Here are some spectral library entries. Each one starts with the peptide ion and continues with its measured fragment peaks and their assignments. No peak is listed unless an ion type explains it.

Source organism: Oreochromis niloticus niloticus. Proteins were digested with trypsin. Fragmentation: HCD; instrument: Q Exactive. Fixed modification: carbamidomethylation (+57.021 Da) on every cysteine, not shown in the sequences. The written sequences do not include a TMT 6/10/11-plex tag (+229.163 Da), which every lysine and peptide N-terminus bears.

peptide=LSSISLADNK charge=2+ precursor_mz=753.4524
BEGIN PEAKS
230.1706/100 <tag ion>
315.2606/8 <a1>
343.2550/16 <b1>
376.2764/33 <y1>
430.2890/5 <b2>
490.3201/23 <y2>
517.3220/7 <b3>
605.3489/4 <y3>
676.3888/6 <y4>
717.4376/5 <b5>
744.9486/5 <prec-NH3^2>
830.5233/5 <b6>
876.4985/7 <y6>
1016.5851/11 <b8>
1163.6433/6 <y9>
END PEAKS
Confidence: 0.99

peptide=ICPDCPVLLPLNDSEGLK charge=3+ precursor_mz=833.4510
BEGIN PEAKS
133.0429/15 <Imm-C(cam)>
169.1334/83 <internal PV-CO>
183.1490/40 <internal LP-CO>
197.1283/16 <internal PV>
211.1438/22 <internal LP>
213.0865/8 <internal PD>
230.1697/29 <tag ion>
310.2120/7 <internal PVL>
325.1866/12 <internal PLN>
343.2537/13 <b1>
373.1172/12 <internal CPD>
376.2751/48 <y1>
440.2135/13 <internal PLND>
489.3595/12 <y2>
503.2844/48 <b2>
546.3806/50 <y3>
601.3347/11 <y9^2>
675.4233/16 <y4>
715.3641/43 <b4>
762.4554/32 <y5>
847.3995/10 <a5>
875.3943/100 <b5>
877.4822/15 <y6>
991.5239/23 <y7>
1043.5199/13 <a7>
1071.5150/43 <b7>
1104.6085/8 <y8>
1156.6042/5 <a8>
1184.5991/30 <b8>
1201.6613/64 <y9>
1297.6830/14 <b9>
1314.7443/6 <y10>
END PEAKS
Confidence: 0.99

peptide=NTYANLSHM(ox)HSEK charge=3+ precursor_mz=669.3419
BEGIN PEAKS
110.0714/100 <Imm-H>
136.0756/8 <Imm-Y>
197.1037/3 <internal SH-CO>
225.0980/4 <internal SH>
230.1700/47 <tag ion>
344.2119/4 <b1>
365.2080/12 <y4^2>
376.2757/28 <y1>
438.7262/4 <y5^2>
445.2601/4 <b2>
505.3193/13 <y2>
556.7883/4 <b8-H2O^2>
565.7939/3 <b8^2>
592.3494/39 <y3>
607.3123/3 <y8^2>
608.3214/10 <b3>
639.3066/3 <b9^2>
648.0099/29 <prec-CH4SO^3>
679.3608/13 <b4>
729.4072/29 <y4>
793.4020/18 <b5>
812.4465/18 <y5-CH4SO>
906.4878/14 <b6>
975.5086/9 <b7-H2O>
993.5129/14 <b7>
END PEAKS
Confidence: 0.99